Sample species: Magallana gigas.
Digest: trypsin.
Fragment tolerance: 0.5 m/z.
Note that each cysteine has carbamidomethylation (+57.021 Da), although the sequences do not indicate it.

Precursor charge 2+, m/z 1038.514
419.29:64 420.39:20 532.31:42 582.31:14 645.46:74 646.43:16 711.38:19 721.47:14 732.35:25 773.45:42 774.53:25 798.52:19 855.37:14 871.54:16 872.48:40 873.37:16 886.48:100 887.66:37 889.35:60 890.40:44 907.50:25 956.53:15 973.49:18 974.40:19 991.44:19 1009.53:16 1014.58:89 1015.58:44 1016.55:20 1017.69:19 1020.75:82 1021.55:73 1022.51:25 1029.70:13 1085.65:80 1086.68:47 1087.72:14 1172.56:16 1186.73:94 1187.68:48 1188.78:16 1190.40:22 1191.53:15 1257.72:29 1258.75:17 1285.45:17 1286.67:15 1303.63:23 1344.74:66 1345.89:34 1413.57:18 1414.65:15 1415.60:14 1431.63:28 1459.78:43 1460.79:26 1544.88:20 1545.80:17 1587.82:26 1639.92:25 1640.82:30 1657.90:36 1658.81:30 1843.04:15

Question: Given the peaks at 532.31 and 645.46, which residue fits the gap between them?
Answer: Observed 113.15, residue mass 113.08, matched to leucine or isoleucine (L/I).

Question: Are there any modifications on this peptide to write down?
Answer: No, there is none to report.

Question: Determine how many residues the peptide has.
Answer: Number of residues: 20.

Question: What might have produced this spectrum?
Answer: GSETNQDSATAQLQLINASK (very high)

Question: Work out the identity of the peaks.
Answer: 419.29 [y4] | 420.39 [y4 isotope] | 532.31 [y5] | 645.46 [y6] | 646.43 [y6 isotope] | 721.47 [y14-18(2+)] | 732.35 [b7] | 773.45 [y7] | 774.53 [y7 isotope] | 886.48 [y8] | 887.66 [y8 isotope] | 973.49 [b10-18] | 974.40 [b10-17] | 991.44 [b10] | 1014.58 [y9] | 1015.58 [y9 isotope] | 1029.70 [prec-18(2+)] | 1085.65 [y10] | 1086.68 [y10 isotope] | 1172.56 [b12-18] | 1186.73 [y11] | 1187.68 [y11 isotope] | 1190.40 [b12] | 1191.53 [b12 isotope] | 1257.72 [y12] | 1258.75 [y12 isotope] | 1303.63 [b13] | 1344.74 [y13] | 1345.89 [y13 isotope] | 1413.57 [b14-18] | 1431.63 [b14] | 1459.78 [y14] | 1460.79 [y14 isotope] | 1587.82 [y15] | 1640.82 [b16-17] | 1657.90 [b16] | 1658.81 [b16 isotope]

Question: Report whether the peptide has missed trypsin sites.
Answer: It has none.